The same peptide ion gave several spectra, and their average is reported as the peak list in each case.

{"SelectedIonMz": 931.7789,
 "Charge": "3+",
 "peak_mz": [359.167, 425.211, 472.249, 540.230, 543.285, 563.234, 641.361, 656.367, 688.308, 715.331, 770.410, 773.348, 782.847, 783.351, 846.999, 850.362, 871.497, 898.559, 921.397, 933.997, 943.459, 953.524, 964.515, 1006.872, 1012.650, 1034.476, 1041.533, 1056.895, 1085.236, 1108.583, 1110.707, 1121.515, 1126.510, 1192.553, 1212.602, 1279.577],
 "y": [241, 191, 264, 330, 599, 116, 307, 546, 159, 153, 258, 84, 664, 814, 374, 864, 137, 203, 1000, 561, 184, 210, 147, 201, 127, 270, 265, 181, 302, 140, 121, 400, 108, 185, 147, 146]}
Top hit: VVC(cam)LAINN(deam)GVSTPGMSASLAYFDSYR, 95%
Elemental formula: C122H189N31O40S2 | Bonds covered: 15 of 25 | Order not shown by the fragments: V1-C3, N8-V10, S11-T12, P13-M15, Y21-F22, S24-R26
Fragment annotation:
* 921.397 = y7
* 850.362 = y6
* 783.351 = y14++ 13C
* 782.847 = y14++
* 543.285 = b5
* 656.367 = b6
* 1121.515 = y9
* 540.230 = y4
* 1034.476 = y8
* 1041.533 = b10
* 472.249 = b4
* 770.410 = b7
* 359.167 = b3
* 425.211 = y3
* 1192.553 = y10
* 1212.602 = b12-NH3
* 1279.577 = y11

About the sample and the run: Sample: Zea mays. Which fragmentation method? CID.